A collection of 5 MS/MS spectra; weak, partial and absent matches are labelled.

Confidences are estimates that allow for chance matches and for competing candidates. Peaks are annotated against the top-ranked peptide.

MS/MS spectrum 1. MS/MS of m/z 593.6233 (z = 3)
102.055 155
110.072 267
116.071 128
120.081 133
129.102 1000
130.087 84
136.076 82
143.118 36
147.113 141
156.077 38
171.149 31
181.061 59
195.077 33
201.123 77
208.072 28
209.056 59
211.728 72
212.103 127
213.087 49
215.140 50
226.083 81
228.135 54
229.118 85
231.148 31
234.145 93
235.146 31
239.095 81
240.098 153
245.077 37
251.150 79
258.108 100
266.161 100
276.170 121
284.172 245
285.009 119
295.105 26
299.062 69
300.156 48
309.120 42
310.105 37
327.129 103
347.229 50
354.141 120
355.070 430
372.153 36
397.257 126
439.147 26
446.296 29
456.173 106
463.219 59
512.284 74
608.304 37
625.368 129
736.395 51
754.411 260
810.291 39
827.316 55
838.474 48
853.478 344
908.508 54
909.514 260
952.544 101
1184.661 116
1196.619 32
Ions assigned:
mz,ion
102.055,imm(E)
110.072,imm(H)
116.071,a1
129.102,y1-H2O
130.087,y1-NH3
147.113,y1
240.098,b2-H2O
258.108,b2
266.161,y2-H2O
284.172,y2
327.129,PND internal
354.141,b3-H2O
372.153,b3
397.257,y3
456.173,PNDE internal
512.284,y4
625.368,y5
736.395,y6-H2O
754.411,y6
810.291,b7-NH3
827.316,b7
853.478,y7
952.544,y8
1196.619,y10
Match: E(+14.02)NNPNDEVVELDLHK, high

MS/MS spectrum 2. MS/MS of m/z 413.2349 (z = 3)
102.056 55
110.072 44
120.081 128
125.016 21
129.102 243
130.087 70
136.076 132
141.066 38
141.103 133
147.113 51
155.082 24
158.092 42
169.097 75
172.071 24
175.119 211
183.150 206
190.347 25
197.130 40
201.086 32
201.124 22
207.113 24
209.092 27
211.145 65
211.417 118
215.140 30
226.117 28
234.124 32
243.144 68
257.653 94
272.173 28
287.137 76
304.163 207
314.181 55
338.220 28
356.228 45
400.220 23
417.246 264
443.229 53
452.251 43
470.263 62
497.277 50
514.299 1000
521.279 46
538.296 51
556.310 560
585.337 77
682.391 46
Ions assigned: nothing assigned
Match: unassigned

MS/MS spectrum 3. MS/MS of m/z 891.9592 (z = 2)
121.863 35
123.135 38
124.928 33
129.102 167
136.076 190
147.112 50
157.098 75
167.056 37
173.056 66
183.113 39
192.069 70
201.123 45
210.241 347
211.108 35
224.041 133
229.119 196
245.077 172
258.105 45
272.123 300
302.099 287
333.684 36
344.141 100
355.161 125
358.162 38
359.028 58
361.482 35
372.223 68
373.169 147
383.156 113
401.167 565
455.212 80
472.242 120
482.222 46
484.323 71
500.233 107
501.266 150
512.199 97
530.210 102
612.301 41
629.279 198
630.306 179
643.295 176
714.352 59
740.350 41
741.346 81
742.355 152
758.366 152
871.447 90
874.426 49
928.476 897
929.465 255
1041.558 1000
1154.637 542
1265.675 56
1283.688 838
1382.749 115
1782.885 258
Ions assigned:
mz,ion
129.102,a2
147.112,y1
157.098,b2
173.056,GD internal
201.123,EV-CO internal
211.108,EV-H2O internal
229.119,EV internal
245.077,DE internal
272.123,b3
302.099,GDE internal
344.141,DEV internal
355.161,EN(-17.03)K internal
358.162,EVE internal
372.223,y3
373.169,a4
383.156,b4-H2O
401.167,b4
472.242,a5
482.222,b5-H2O
500.233,b5
501.266,y4
612.301,y5-H2O
629.279,b6
630.306,y5
740.350,y6-H2O
741.346,y6-NH3
742.355,b7
758.366,y6
871.447,y7
928.476,y8
1041.558,y9
1154.637,y10
1265.675,y11-H2O
1283.688,y11
1382.749,y12
Match: VGDEVEIIGLQEEN(-17.03)KK, low

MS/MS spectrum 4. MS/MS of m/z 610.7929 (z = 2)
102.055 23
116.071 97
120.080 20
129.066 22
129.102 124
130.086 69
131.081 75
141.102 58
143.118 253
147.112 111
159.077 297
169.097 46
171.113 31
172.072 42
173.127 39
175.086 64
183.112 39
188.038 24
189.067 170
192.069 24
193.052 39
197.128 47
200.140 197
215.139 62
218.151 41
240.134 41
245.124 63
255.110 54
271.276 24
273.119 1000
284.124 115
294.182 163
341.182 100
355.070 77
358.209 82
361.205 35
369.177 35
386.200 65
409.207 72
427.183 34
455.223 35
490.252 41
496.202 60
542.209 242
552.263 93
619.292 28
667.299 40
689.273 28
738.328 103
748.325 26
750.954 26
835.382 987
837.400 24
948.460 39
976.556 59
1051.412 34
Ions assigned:
mz,ion
120.080,imm(F)
129.102,y1-H2O
130.086,y1-NH3
131.081,a2
141.102,PA-CO internal
147.112,y1
159.077,b2
169.097,PA internal
172.072,GN internal
245.124,a3
255.110,b3-H2O
273.119,b3
284.124,PAD internal
294.182,y2
358.209,a4
369.177,b4-NH3
386.200,b4
409.207,y3
427.183,PADE(+14.02) internal
542.209,PADE(+14.02)D internal
552.263,y4
667.299,y5
689.273,PADE(+14.02)DF internal
738.328,y6
835.382,y7
948.460,y8
Match: TGNLPADE(+14.02)DFK, high

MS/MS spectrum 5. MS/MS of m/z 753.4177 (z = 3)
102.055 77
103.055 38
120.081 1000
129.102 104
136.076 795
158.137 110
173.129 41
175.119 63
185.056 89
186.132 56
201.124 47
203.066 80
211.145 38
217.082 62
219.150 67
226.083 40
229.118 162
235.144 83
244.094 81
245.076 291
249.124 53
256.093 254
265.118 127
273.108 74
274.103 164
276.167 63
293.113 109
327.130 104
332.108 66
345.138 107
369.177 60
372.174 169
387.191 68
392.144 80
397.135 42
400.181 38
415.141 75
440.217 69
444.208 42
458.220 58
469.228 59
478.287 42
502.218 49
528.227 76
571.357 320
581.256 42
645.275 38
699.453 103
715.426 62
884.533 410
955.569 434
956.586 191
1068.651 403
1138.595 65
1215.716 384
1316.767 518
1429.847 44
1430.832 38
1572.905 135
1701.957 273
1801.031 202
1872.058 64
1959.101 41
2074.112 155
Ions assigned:
mz,ion
102.055,imm(E)
120.081,imm(F)
173.129,VT-CO internal
175.119,y1
185.056,DS-H2O internal
201.124,VT internal
203.066,DS internal
229.118,ID internal
249.124,TF internal
256.093,DSA-H2O internal
273.108,EE(+14.02) internal
274.103,DSA internal
276.167,y2
369.177,b4-H2O
372.174,VEE(+14.02) internal
387.191,b4
440.217,b5-H2O
458.220,b5
478.287,y9^2
571.357,y5
699.453,y6
715.426,y13^2
884.533,y8
955.569,y9
1068.651,y10
1215.716,y11
1316.767,y12
1429.847,y13
1572.905,y14
1701.957,y15
1801.031,y16
1872.058,y17
1959.101,y18
2074.112,y19
Match: AIDSAVEE(+14.02)LTFIAGQKPVVTR, moderate; AIDSAVE(+14.02)ELTFIAGQKPVVTR, very low

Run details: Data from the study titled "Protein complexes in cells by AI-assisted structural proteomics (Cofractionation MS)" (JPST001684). Organism: Bacillus subtilis subsp. subtilis str. 168. Proteins were proteolysed with trypsin. Instrument used: Q Exactive.